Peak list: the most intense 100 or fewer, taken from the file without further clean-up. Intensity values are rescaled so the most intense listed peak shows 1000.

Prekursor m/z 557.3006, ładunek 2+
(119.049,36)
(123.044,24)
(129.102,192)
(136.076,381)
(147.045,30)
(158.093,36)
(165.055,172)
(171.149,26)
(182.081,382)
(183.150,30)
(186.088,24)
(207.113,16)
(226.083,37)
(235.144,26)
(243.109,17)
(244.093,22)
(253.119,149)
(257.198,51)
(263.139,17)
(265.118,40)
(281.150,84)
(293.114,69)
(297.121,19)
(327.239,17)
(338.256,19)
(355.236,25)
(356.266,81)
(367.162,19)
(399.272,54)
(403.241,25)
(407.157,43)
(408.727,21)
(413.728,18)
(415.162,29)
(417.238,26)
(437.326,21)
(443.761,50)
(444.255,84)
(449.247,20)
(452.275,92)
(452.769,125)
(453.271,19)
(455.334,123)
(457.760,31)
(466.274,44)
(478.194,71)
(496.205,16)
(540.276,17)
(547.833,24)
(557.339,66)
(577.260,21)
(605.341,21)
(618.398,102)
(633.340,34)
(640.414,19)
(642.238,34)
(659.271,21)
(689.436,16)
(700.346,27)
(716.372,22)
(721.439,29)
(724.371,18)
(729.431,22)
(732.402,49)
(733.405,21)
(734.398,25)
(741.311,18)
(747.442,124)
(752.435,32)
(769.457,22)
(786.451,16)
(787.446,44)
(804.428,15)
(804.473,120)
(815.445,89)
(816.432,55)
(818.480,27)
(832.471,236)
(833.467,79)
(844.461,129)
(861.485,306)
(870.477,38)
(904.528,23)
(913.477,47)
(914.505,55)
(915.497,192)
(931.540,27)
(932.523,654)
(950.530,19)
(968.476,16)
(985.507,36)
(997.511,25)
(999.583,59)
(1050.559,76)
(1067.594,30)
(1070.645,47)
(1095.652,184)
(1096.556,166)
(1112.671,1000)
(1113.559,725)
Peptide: KKVVYENAY
Conf.: 0.99
Molecular formula: C52H80N12O15
Calculated mass: 1112.5866 Da
Precursor mass error: +0.0 ppm
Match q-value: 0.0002
Peak assignments: b8 at 932.52 | y1 at 182.08 | imm Y at 136.08 | b7 at 861.49 | b8-NH3 at 915.50 | y2 at 253.12 | b7-NH3 at 844.46 | b6 at 747.44 | b4 at 455.33 | b5 at 618.40 | b3 at 356.27 | y4-H2O at 478.19 | b8-H2O at 914.51 | b2 at 257.20 | internal YEN at 407.16 | y8 at 985.51 | y5-NH3 at 642.24 | b8-H2O++ at 457.76 | a8 at 904.53 | b6-H2O at 729.43 | y5 at 659.27 | b4-H2O at 437.33 | b3-H2O at 338.26 | y3 at 367.16 | y6-NH3 at 741.31 | internal KVV at 327.24 | y4 at 496.21 | y8-NH3 at 968.48

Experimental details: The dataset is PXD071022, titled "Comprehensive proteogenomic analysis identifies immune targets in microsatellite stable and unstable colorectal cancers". Sample source (organism): Homo sapiens. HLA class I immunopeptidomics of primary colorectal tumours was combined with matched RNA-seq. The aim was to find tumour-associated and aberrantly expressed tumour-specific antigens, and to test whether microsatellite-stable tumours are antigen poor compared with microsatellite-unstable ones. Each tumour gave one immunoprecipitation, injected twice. Sample details: material: primary tumor tissue (colon); clinical group: colorectal adenocarcinoma; extract: HLA class I peptides (W6/32 immunoprecipitation). Prep note: protease digestion skipped. Acquired on Orbitrap Ascend.